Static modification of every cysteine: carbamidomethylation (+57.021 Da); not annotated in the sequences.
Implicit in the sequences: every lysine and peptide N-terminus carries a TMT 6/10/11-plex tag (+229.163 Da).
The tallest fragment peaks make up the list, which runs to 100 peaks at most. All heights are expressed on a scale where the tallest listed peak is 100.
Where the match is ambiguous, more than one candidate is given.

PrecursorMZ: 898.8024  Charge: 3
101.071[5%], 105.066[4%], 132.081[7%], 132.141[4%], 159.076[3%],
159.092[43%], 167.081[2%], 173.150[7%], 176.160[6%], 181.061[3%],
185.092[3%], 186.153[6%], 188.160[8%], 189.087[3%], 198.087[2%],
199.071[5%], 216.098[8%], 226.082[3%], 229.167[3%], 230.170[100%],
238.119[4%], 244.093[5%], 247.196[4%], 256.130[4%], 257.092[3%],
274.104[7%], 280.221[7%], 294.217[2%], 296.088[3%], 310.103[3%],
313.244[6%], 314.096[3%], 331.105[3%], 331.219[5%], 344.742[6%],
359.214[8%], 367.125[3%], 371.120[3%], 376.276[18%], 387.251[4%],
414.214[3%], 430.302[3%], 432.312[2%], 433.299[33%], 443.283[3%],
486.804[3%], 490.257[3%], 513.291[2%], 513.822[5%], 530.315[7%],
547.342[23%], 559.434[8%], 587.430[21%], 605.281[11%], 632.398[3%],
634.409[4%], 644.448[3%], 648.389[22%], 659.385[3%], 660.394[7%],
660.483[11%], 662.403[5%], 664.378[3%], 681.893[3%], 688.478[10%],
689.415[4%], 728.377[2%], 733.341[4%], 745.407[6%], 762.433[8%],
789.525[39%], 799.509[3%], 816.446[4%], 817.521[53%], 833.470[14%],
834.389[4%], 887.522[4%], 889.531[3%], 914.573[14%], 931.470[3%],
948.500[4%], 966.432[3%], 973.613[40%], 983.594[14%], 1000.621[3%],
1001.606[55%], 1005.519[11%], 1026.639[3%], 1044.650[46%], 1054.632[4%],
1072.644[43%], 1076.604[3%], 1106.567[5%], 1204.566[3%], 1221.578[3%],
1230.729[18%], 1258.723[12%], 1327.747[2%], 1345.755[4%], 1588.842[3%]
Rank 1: KTEPSAWSQDTGDANTNGK
Match probability: 0.99
Other candidates: none
Mods: only the fixed ones
Formula: C106[13C]12H187N28[15N]3O40
Theoretical neutral mass: 2693.3865 Da
Measured neutral mass: 2693.385 Da
Residues the ladder does not order: Q9-D10
Peak identities:
| m/z | ion |
|---|---|
| 101.071 | imm. Q |
| 159.076 | internal SA |
| 159.092 | imm. W |
| 167.081 | internal PS-H2O |
| 185.092 | internal PS |
| 198.087 | internal SQ-H2O |
| 216.098 | internal SQ |
| 230.170 | intact tag |
| 238.119 | internal PSA-H2O |
| 244.093 | internal QD |
| 256.130 | internal PSA |
| 274.104 | internal DTG |
| 294.217 | b1^2 |
| 344.742 | b2^2 |
| 376.276 | y1 |
| 433.299 | y2 |
| 530.315 | y3-NH3 |
| 547.342 | y3 |
| 559.434 | a1 |
| 587.430 | b1 |
| 648.389 | y4 |
| 660.483 | a2 |
| 664.378 | b8-H2O^2 |
| 688.478 | b2 |
| 745.407 | y5-NH3 |
| 762.433 | y5 |
| 789.525 | a3 |
| 799.509 | b3-H2O |
| 816.446 | y6-NH3 |
| 817.521 | b3 |
| 833.470 | y6 |
| 914.573 | b4 |
| 931.470 | b13^2 |
| 948.500 | y7 |
| 973.613 | a5 |
| 983.594 | b5-H2O |
| 1001.606 | b5 |
| 1005.519 | y8 |
| 1044.650 | a6 |
| 1054.632 | b6-H2O |
| 1072.644 | b6 |
| 1106.567 | y9 |
| 1204.566 | y10-NH3 |
| 1230.729 | a7 |
| 1258.723 | b7 |
| 1327.747 | b8-H2O |
| 1345.755 | b8 |
| 1588.842 | b10 |

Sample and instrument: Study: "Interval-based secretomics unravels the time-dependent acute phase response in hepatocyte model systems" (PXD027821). Organism: Homo sapiens. Recorded for this sample: material: secretome (cell culture supernatant). The digestion used trypsin. Instrument for these spectra: Q Exactive.